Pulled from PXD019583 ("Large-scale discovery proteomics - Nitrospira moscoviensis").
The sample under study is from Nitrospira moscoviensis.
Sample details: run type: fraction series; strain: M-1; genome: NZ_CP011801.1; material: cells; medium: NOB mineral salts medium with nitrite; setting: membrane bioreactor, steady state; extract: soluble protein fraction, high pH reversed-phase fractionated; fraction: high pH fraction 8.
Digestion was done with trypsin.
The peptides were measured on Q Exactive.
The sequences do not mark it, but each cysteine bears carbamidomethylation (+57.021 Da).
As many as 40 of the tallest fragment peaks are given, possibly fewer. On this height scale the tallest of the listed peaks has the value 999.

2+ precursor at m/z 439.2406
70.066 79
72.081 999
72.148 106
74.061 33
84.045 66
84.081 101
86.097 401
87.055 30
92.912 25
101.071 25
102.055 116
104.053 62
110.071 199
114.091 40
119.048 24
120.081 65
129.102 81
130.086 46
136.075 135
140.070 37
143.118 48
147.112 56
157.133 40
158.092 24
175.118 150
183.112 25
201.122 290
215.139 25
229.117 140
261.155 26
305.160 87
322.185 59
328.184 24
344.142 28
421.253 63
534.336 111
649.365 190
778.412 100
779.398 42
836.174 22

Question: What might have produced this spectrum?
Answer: VEDLVFR
Estimated probability: 0.99
Other candidates: none in contention

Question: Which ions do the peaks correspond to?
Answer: 72.08 -> immonium V, 84.05 -> immonium E-H2O, 86.10 -> immonium L/I, 102.06 -> immonium E, 120.08 -> immonium F, 158.09 -> y1-NH3, 175.12 -> y1, 201.12 -> a2, 229.12 -> b2, 305.16 -> y2-NH3, 322.19 -> y2, 328.18 -> int DLV, 344.14 -> b3, 421.25 -> y3, 534.34 -> y4, 649.37 -> y5, 778.41 -> y6

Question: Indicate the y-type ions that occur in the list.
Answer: y1, y2, y3, y4, y5 and y6.

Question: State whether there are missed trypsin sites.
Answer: No missed cleavages.